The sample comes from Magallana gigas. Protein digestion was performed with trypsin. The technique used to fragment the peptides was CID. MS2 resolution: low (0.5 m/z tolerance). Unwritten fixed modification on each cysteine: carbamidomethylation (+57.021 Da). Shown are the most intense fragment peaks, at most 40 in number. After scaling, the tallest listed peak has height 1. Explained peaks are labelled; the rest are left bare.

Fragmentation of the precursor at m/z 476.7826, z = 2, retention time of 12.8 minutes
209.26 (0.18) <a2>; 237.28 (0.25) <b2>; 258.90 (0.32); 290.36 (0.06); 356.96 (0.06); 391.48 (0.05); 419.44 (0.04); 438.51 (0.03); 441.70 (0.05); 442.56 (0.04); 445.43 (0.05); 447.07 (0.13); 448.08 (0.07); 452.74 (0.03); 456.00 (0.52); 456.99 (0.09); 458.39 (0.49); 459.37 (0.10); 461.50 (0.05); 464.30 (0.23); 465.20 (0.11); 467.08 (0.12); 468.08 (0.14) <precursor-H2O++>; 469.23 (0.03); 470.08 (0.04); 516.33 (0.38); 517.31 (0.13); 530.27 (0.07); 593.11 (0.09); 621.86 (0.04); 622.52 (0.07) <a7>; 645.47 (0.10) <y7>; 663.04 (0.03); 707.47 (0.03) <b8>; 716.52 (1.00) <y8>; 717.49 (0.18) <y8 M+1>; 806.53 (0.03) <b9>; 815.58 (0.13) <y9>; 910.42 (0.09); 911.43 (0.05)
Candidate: HVAATVAGVK [0.99]
Error: +0.5 ppm | Bond coverage: 5 of 9 | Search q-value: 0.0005 | Residues the ladder does not order: A4-G8